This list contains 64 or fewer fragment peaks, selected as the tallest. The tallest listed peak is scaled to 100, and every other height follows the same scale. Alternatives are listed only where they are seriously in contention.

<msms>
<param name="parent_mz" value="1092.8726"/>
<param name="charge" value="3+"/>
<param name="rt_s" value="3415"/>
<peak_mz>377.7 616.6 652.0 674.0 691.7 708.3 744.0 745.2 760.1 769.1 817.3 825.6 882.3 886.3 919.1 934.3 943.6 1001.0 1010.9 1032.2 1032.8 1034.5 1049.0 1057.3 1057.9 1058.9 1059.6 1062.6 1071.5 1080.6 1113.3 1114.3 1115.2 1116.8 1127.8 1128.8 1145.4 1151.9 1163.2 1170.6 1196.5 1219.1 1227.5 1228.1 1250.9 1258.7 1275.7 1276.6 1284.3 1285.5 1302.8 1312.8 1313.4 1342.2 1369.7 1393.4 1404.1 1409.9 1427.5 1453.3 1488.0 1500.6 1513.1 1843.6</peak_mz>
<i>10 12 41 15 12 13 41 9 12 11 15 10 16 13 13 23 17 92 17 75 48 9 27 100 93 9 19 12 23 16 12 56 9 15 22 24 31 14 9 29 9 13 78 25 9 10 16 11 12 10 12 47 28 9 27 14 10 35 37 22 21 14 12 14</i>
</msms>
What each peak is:
1057.3: y20^2
1001.0: y19^2 or y28^3
1227.5: y23^2
1114.3: y21^2
1312.8: y25^2
652.0: y12^2
744.0: y14^2
1427.5: y27^2
1145.4: b10-18
1170.6: y22^2
1369.7: y26^2
1488.0: b28^2
943.6: y18^2
817.3: y7
1116.8: y10
1500.6: y28^2
886.3: y17^2
708.3: y13^2
616.6: y11^2
1284.3: y24^2
1302.8: y12
1258.7: b11-18
First choice: EM[Oxidation]M[Oxidation]DNGINLILDDGVQAIADDAIELQSGRK
Est. probability: 0.99
Modifications: oxidation on M2 and oxidation on M3; Monoisotopic mass: 3275.5650 Da; Mass error: +9.5 ppm; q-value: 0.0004; Protein: NADPH-dependent 2,4-dienoyl-CoA reductase/sulfur reductase-like enzyme (C8U37_10848, A0A2T5IKY5); Position in protein: 203-232; Organism: Trichococcus patagoniensis; Neutral mass: 3275.596 Da

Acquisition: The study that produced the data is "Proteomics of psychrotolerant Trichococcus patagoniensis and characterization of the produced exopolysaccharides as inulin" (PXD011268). Sampled organism(s): Trichococcus patagoniensis. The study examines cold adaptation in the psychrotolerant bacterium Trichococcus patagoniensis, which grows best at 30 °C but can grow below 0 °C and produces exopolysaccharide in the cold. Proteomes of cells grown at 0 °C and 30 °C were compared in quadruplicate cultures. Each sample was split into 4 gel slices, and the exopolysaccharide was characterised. The protein sample was treated with trypsin for digestion. Instrument: LTQ Orbitrap, CID. Fragment tolerance: 0.5 m/z.